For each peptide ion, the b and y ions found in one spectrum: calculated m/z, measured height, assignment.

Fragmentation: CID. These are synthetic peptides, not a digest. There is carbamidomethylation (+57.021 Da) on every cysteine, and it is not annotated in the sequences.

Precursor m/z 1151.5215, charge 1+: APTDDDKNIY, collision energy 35
(500.199 2) (b5)
(537.303 4) (y4)
(615.226 8) (b6)
(652.330 4) (y5)
(743.321 22) (b7)
(767.357 4) (y6)
(857.364 9) (b8)
(882.384 4) (y7)
(970.448 100) (b9)
(983.432 5) (y8)
(1080.484 2) (y9)

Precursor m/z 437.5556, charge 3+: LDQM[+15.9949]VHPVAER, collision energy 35
(175.119 1) (y1)
(229.118 14) (b2)
(237.637 2) (y4^2)
(286.164 13) (y5^2)
(354.693 12) (y6^2)
(357.177 3) (b3)
(370.673 5) (b6^2)
(375.199 3) (y3)
(404.227 10) (y7^2)
(419.200 2) (b7^2)
(474.267 1) (y4)
(477.745 11) (y8^2)
(504.212 2) (b4)
(541.774 81) (y9^2)
(568.774 1) (b10^2)
(571.320 11) (y5)
(599.288 100) (y10^2)
(603.281 2) (b5)
(708.379 2) (y6)
(740.340 5) (b6)

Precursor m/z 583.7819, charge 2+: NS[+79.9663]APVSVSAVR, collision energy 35
(175.119 3) (y1)
(274.187 3) (y2)
(282.049 6) (b2)
(309.682 2) (y6^2)
(345.224 7) (y3)
(353.086 11) (b3)
(359.216 1) (y7^2)
(407.743 6) (y8^2)
(432.257 38) (y4)
(443.261 6) (y9^2)
(450.138 2) (b4)
(526.760 24) (y10^2)
(531.325 9) (y5)
(549.207 7) (b5)
(618.357 21) (y6)
(636.239 1) (b6)
(717.425 4) (y7)
(735.307 3) (b7)
(814.478 100) (y8)
(885.515 7) (y9)
(992.445 2) (b10)

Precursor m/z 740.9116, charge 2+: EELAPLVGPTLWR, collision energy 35
(259.092 3) (b2)
(361.198 2) (y2)
(372.177 7) (b3)
(443.214 14) (b4)
(474.282 1) (y3)
(519.808 28) (y9^2)
(555.327 9) (y10^2)
(611.869 3) (y11^2)
(653.350 5) (b6)
(672.383 12) (y5)
(729.404 62) (y6)
(752.419 16) (b7)
(809.440 7) (b8)
(828.473 14) (y7)
(941.557 2) (y8)
(1038.609 100) (y9)
(1109.647 9) (y10)
(1120.625 2) (b11)
(1222.731 3) (y11)
(1306.704 2) (b12)

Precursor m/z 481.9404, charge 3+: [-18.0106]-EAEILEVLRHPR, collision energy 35
(183.076 3) (b2)
(272.172 1) (y2)
(283.169 1) (y4^2)
(312.119 9) (b3)
(339.712 3) (y5^2)
(389.246 13) (y6^2)
(409.231 2) (y3)
(425.203 14) (b4)
(453.767 39) (y7^2)
(510.309 100) (y8^2)
(538.287 4) (b5)
(566.851 22) (y9^2)
(586.825 1) (b10^2)
(631.372 8) (y10^2)

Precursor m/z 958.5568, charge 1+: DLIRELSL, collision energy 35
(498.303 8) (b4)
(617.362 3) (y5)
(627.346 6) (b5)
(730.446 11) (y6)
(740.430 6) (b6)
(827.462 12) (b7)
(843.530 100) (y7)

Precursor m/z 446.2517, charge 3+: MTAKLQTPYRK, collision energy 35
(233.095 9) (b2)
(282.169 11) (y4^2)
(332.692 3) (y5^2)
(387.713 5) (b7^2)
(396.722 8) (y6^2)
(432.228 2) (b4)
(453.264 1) (y7^2)
(466.277 2) (y3)
(517.771 7) (b9^2)
(545.312 1) (b5)
(552.830 59) (y9^2)
(563.330 25) (y4)
(595.821 3) (b10^2)
(603.354 100) (y10^2)
(664.378 5) (y5)
(673.370 2) (b6)
(774.418 2) (b7)
(792.436 1) (y6)

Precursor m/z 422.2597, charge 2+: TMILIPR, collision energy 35
(233.095 44) (b2)
(272.172 11) (y2)
(306.216 12) (y5^2)
(346.180 25) (b3)
(371.736 2) (y6^2)
(385.256 20) (y3)
(459.264 11) (b4)
(498.340 49) (y4)
(572.348 6) (b5)
(611.424 100) (y5)

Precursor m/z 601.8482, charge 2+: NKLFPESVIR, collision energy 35
(243.145 17) (b2)
(356.229 31) (b3)
(458.250 1) (b8^2)
(474.303 5) (y4)
(503.298 46) (b4)
(544.827 4) (y9^2)
(700.399 75) (y6)
(729.393 2) (b6)
(847.467 100) (y7)
(960.551 60) (y8)
(1028.578 2) (b9)